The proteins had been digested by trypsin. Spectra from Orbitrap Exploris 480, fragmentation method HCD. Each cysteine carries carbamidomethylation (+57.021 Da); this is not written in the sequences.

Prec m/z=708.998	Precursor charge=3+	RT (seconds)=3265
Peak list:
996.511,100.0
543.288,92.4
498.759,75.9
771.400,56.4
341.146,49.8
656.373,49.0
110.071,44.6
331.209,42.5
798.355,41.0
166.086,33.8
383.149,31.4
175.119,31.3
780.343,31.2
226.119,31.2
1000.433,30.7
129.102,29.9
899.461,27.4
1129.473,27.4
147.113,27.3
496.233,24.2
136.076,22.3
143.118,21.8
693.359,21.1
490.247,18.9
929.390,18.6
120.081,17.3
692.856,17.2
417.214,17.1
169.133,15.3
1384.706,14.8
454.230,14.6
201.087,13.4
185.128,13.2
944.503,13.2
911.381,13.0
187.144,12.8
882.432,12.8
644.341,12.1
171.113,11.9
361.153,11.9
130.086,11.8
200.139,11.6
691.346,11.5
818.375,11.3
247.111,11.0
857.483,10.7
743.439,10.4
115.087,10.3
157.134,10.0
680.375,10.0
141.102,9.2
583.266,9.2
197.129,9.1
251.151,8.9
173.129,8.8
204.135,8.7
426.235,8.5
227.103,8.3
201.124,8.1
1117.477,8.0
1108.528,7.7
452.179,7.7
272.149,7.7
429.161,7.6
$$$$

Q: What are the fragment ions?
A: 110.07 -> immonium H, 173.13 -> internal LS-CO, 175.12 -> y1, 201.09 -> internal AE, 201.12 -> internal LS, 226.12 -> internal PQ, 227.10 -> internal EP, 251.15 -> internal HL, 272.15 -> y5^2, 331.21 -> y3, 341.15 -> internal PQD, 361.15 -> internal GTMA, 383.15 -> b3, 454.23 -> internal PQDI, 490.25 -> y9-NH3^2, 496.23 -> b4, 498.76 -> y9^2, 543.29 -> y5, 583.27 -> b5, 656.37 -> y6, 771.40 -> y7, 780.34 -> b8-H2O, 798.36 -> b8, 882.43 -> y8-NH3, 899.46 -> y8, 911.38 -> b9-H2O, 929.39 -> b9, 996.51 -> y9, 1000.43 -> b10, 1108.53 -> y10-NH3, 1129.47 -> b11

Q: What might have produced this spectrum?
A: NMHLSGGTMAEPQDIPDGVR (99%)

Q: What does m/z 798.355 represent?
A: The ion observed at m/z 798.355 is b8. It represents the first 8 residues (NMHLSGGT), charge 1+.

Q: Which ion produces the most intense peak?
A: The peak at m/z 996.511 is assigned to y9, which represents the last 9 residues (PQDIPDGVR), charge 1+.

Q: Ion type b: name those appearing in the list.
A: b3, b4, b5, b8, b9, b10 and b11.

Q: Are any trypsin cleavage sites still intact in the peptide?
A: None.